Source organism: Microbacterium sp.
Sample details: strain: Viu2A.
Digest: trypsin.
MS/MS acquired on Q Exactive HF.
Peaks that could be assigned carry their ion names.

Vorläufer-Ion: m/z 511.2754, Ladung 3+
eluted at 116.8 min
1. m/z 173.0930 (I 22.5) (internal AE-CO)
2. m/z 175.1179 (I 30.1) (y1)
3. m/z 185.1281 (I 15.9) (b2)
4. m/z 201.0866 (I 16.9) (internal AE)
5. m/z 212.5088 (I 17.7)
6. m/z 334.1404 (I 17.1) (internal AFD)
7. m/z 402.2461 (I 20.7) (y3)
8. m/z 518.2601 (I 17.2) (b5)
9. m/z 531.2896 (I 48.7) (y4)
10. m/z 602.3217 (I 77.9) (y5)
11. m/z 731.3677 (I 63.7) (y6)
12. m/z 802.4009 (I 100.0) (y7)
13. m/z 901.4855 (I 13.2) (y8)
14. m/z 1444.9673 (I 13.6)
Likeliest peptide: LAAFDLVAEAENLR
Confidence in the match: secure
PTMs: none | Formula: C68H110N18O22 | Error: +0.1 ppm | Explained intensity: 93% | Cleavages seen: 9 of 13 | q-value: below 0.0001 | Precursor neutral mass: 1530.804 Da | Order not fixed by the main ion series: L1-A2, A3-D5, N12-L13